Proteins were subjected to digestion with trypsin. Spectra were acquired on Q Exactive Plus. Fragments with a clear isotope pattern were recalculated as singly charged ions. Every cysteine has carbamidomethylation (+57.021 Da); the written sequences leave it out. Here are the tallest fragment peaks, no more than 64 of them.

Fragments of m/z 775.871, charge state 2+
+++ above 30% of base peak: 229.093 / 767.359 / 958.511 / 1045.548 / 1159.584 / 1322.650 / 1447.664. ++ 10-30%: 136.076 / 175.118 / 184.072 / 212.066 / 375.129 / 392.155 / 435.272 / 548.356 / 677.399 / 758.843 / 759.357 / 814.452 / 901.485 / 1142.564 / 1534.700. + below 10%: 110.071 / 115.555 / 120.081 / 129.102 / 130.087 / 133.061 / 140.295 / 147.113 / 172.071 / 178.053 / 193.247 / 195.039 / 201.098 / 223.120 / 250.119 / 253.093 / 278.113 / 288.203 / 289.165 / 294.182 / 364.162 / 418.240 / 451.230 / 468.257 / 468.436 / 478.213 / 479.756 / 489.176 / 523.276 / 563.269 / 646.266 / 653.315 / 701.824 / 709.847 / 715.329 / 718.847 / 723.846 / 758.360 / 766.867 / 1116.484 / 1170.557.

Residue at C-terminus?
Residue: arginine (R).

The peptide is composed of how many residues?
13 amino acid residues.

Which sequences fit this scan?
* NNYNSGSHEIFLR: secure

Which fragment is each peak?
175.118 -> y1 | 288.203 -> y2 | 435.272 -> y3 | 548.356 -> y4 | 677.399 -> y5 | 814.452 -> y6 | 901.485 -> y7 | 958.511 -> y8 | 479.756 -> y8++ | 1045.548 -> y9 | 523.276 -> y9++ | 1159.584 -> y10 | 1322.650 -> y11 | 718.847 -> y12++ | 229.093 -> b2 | 392.155 -> b3 | 1116.484 -> b10 | 418.240 -> y3-NH3 | 1142.564 -> y10-NH3 | 653.315 -> y11-NH3++ | 709.847 -> y12-H2O++ | 212.066 -> b2-NH3 | 375.129 -> b3-NH3 | 489.176 -> b4-NH3 | 201.098 -> a2 | 364.162 -> a3 | 766.867 -> precursor-H2O++ | 767.359 -> precursor-NH3++ | 250.119 -> int(NY-CO) | 278.113 -> int(NY) | 110.071 -> immonium H | 120.081 -> immonium F | 136.076 -> immonium Y

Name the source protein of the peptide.
Type IX secretion system membrane protein, PorP/SprF family (SAMN05444388_1028, A0A1M5IBR8), residues 277 to 289; number of other genes with the same peptide: 1.